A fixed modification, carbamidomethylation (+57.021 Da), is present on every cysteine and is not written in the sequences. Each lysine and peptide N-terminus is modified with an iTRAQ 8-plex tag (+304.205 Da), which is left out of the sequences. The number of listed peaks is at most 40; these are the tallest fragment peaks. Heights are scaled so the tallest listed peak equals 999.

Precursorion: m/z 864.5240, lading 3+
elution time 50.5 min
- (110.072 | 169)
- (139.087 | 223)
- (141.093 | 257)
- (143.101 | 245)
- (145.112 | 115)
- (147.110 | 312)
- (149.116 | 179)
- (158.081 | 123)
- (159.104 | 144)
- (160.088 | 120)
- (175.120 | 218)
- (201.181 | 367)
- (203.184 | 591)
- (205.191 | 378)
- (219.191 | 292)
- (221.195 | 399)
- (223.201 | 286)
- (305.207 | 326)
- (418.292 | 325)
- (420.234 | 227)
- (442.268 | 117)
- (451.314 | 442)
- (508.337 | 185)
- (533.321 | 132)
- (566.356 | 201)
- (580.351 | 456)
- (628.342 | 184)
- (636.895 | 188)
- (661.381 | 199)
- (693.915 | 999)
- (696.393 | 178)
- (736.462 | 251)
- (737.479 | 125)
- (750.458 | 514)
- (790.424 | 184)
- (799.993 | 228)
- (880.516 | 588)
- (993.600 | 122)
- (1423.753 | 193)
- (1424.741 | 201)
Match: KVGEHLNLVIPFQGK (99%)
Theoretical neutral mass: 2590.5727 Da | Error: -8.7 ppm | Share of listed intensity explained: 35% | Bonds covered: 8 of 14 | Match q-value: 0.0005 | Precursor neutral mass: 2590.550 Da | Residues whose order the peaks leave open: K1-H5, P11-Q13
Labelled peaks: y1 (451.314), y2 (508.337), y5 (880.516), y6 (993.600), b5(2+) (580.351), b6(2+) (636.895), b7(2+) (693.915), b8(2+) (750.458), b9(2+) (799.993), imm(H) (110.072)

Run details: Sampled organism(s): Sus scrofa domesticus. Conditions of this sample: run type: fraction series; strain: Duroc x Landrace x Large White crossbred; material: longissimus dorsi skeletal muscle; multiplexed diets: control (1.31% lysine), lysine deficiency (0.83% lysine), lysine rescue, pooled reference; fraction: 10. The proteins were cleaved with trypsin. The spectra come from Orbitrap Fusion, and fragmentation was by HCD.